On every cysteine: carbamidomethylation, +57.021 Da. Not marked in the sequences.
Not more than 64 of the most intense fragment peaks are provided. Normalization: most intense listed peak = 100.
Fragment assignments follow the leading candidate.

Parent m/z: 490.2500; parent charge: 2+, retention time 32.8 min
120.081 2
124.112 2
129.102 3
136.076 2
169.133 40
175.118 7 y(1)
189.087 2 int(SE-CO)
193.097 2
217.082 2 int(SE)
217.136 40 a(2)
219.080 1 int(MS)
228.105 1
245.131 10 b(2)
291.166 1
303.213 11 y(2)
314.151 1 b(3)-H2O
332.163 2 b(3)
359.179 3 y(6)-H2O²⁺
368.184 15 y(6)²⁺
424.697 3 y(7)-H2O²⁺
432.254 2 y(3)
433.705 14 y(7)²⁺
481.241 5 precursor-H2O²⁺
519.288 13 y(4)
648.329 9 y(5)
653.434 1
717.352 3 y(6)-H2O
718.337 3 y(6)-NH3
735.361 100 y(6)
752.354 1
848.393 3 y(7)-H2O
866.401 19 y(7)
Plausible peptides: {"LMSESEKR": 0.90}
Modifications: none; Formula: C39H70N12O15S; Precursor error: +5.1 ppm; Share of listed intensity explained: 83%; Cleavages seen: 7 of 7; Organism: Homo sapiens; Observed mass: 978.485 Da; Residues whose order the peaks leave open: none

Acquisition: Derived from Homo sapiens. The spectra were recorded with HCD fragmentation.